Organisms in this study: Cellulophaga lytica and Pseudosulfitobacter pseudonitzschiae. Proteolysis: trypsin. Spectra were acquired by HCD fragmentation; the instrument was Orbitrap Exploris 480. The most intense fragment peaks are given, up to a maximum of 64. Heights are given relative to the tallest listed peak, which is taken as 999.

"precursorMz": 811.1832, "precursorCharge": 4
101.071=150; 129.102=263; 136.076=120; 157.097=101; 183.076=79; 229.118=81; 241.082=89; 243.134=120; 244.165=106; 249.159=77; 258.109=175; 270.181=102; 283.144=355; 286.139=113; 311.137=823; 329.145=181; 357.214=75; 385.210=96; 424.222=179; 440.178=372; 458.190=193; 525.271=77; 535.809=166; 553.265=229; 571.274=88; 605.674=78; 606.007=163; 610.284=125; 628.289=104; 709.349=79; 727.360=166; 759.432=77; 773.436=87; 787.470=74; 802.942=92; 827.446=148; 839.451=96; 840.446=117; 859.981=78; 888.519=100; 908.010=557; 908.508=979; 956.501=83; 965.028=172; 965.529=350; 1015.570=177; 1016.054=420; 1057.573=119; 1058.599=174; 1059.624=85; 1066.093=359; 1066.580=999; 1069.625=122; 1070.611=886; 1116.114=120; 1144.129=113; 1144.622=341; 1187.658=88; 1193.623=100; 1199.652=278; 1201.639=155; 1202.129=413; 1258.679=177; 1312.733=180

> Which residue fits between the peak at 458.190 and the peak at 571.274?
Spacing 113.084 -> leucine or isoleucine (L/I), residue mass 113.084.

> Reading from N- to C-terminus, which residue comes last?
Lysine (K)

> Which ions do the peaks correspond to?
y4^2 244.165
y7 +GKD 787.470
y8 +T 888.519
y11 +EGI 1187.658
y14^2 +MAK 759.432
y17^2 +PSL 908.010
y17^3 605.674
y18^2 +N 965.028
y19^2 +T 1015.570
y20^2 +T 1066.093
y22^2 +GV 1144.129
y23^2 +D 1201.639
b3 +EAQ 329.145
b4 +E 458.190
b5 +L 571.274
b6 +G 628.289
b7 +V 727.360
b8 +L 840.446
y1-18 129.102
y6-17^2 357.214
y18-17^2 956.501
y20-17^2 1057.573
b2-18 183.076
b3-18 311.137
b4-18 440.178
b5-18 553.265
b6-18 610.284
b7-18 709.349
LGV internal 270.181
LDG internal 286.139
GVLD internal 385.210
imm. Q 101.071
y17^3 M+1 606.007
y17^2 M+1 908.508
y18^2 M+1 965.529

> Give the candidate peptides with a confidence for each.
EAQELGVLDGVTTNPSLMAKEGITGKDNILK (almost certain, 99%)

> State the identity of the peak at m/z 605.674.
m/z 605.674: y17^3, the last 17 residues (PSLMAKEGITGKDNILK), charge 3+.

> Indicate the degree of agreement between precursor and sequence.
Calculated m/z 811.1801 implies an error of +3.9 ppm.

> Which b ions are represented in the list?
b3, b4, b5, b6, b7 and b8.

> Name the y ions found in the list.
y4, y7, y8, y11, y14, y17, y18, y19, y20, y22 and y23.